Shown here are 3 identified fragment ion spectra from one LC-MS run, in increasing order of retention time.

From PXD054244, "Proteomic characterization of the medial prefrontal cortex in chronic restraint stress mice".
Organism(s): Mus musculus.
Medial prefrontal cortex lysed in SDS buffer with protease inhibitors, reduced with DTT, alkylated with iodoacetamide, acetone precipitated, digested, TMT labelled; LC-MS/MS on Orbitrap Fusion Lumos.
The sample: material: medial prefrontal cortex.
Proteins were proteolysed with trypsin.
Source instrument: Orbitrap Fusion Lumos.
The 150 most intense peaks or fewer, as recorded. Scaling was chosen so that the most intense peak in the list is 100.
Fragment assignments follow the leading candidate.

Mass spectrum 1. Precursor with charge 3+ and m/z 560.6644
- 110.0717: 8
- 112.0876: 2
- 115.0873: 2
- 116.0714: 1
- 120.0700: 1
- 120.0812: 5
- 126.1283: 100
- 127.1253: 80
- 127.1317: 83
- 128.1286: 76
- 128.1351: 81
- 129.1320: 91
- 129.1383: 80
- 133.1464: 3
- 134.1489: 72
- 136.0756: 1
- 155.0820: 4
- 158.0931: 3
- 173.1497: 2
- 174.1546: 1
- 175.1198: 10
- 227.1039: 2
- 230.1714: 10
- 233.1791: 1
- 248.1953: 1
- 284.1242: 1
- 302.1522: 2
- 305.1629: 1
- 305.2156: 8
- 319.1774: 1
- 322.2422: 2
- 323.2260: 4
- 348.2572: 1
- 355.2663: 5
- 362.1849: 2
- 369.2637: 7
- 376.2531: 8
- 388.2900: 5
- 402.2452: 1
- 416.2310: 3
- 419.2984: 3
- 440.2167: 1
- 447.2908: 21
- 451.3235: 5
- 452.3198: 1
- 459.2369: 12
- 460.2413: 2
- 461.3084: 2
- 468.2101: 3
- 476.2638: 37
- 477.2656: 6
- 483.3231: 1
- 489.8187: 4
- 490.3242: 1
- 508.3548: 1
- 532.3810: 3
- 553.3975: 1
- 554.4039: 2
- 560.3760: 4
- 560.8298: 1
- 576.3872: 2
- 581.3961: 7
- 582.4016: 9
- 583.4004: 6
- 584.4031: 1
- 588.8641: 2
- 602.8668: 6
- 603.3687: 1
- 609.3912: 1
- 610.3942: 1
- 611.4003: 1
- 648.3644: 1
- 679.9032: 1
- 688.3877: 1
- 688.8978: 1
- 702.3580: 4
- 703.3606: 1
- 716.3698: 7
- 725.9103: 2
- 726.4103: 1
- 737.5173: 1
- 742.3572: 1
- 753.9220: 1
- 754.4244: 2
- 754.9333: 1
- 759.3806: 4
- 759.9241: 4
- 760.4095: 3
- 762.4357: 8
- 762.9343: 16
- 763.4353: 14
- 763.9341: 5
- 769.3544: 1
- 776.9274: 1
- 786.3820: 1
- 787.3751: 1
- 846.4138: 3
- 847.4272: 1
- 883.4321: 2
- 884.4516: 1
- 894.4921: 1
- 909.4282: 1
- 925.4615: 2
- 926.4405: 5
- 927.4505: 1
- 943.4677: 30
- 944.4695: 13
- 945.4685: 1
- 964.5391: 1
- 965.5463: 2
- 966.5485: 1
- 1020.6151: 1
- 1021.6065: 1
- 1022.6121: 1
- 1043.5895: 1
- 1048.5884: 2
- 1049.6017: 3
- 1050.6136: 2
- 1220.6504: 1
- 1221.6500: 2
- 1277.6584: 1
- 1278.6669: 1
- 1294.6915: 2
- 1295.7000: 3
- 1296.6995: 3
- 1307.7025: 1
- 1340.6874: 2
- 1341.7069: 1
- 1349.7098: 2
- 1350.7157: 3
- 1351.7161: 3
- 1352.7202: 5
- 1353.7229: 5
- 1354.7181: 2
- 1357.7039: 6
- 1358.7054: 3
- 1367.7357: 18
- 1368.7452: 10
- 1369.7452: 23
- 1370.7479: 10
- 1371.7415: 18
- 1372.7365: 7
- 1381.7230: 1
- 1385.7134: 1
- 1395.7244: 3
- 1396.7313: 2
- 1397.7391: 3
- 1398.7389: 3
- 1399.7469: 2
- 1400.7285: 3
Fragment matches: 175.1198 = y1, 476.2638 = y4, 702.3580 = y6, 759.3806 = y7, 846.4138 = y8, 943.4677 = y9, 737.5173 = b1, 369.2637 = b1^2+, 461.3084 = b3^2+, 489.8187 = b4^2+, 602.8668 = b6^2+, 679.9032 = b8^2+, 158.0931 = y1-NH3, 305.1629 = y2-NH3, 362.1849 = y3-NH3, 459.2369 = y4-NH3, 742.3572 = y7-NH3, 925.4615 = y9-H2O, 926.4405 = y9-NH3, 284.1242 = internal GPE, 302.1522 = internal PGF, 468.2101 = internal PSGPE, 112.0876 = immonium R-NH3, 120.0812 = immonium F, 305.2156 = tag ion, 126.1283 = tag reporter, 127.1253 = tag reporter, 127.1317 = tag reporter, 128.1286 = tag reporter, 128.1351 = tag reporter, 129.1320 = tag reporter, 129.1383 = tag reporter, 133.1464 = tag reporter, 134.1489 = tag reporter, 460.2413 = y4-NH3 iso1, 477.2656 = y4 iso1, 490.3242 = b4^2+ iso1, 603.3687 = b6^2+ iso1, 703.3606 = y6 iso1, 927.4505 = y9-NH3 iso1, 944.4695 = y9 iso1, 945.4685 = y9 iso2
Matches:
1) [+304.2071]-K[+304.2071]PSGPEPGFR | almost certain, 99%
Chemical formula: C64[13C]14H124N16[15N]4O20 | Explained intensity: 69%

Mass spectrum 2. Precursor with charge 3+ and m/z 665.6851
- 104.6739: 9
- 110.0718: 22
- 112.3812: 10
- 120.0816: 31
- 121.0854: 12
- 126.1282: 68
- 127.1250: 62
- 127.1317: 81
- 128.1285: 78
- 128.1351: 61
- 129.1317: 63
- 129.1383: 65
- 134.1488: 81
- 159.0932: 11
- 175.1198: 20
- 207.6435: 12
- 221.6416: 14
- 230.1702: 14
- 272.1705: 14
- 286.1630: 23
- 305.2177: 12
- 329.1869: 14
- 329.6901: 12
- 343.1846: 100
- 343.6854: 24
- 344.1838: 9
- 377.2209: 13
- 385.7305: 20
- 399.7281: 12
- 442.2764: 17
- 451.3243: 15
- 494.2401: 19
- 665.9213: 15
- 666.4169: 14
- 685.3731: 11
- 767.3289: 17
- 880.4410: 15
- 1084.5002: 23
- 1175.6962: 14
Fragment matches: 175.1198 = y1, 494.2401 = y4, 767.3289 = y7, 1084.5002 = y10, 442.2764 = b1, 221.6416 = b1^2+, 286.1630 = b2^2+, 343.1846 = b3^2+, 399.7281 = b4^2+, 685.3731 = b10-NH3^2+, 110.0718 = immonium H, 120.0816 = immonium F, 305.2177 = tag ion, 126.1282 = tag reporter, 127.1250 = tag reporter, 127.1317 = tag reporter, 128.1285 = tag reporter, 128.1351 = tag reporter, 129.1317 = tag reporter, 129.1383 = tag reporter, 134.1488 = tag reporter, 343.6854 = b3^2+ iso1, 344.1838 = b3^2+ iso2
Matches:
1) [+304.2071]-HENILGFIASDMTSR | almost certain, 99%
Chemical formula: C80[13C]7H140N22[15N]2O27S | Explained intensity: 81%

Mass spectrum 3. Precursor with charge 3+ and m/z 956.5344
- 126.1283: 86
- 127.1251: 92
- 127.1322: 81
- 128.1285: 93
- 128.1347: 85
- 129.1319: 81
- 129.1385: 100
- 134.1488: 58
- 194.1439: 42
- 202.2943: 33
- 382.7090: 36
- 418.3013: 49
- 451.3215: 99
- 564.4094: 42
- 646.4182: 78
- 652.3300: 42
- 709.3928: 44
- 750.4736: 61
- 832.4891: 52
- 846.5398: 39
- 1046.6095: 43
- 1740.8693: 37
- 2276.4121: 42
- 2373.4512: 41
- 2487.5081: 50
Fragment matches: 451.3215 = y1, 564.4094 = y2, 750.4736 = y4, 418.3013 = b1, 646.4182 = b3, 832.4891 = b4, 846.5398 = y5-NH3, 1740.8693 = b12-H2O, 126.1283 = tag reporter, 127.1251 = tag reporter, 127.1322 = tag reporter, 128.1285 = tag reporter, 128.1347 = tag reporter, 129.1319 = tag reporter, 129.1385 = tag reporter, 134.1488 = tag reporter
Matches:
1) [+304.2071]-IDLWNNENLVQDVFLGEIK[+304.2071] | highly likely, 90%
Chemical formula: C119[13C]14H209N27[15N]4O38 | Explained intensity: 75%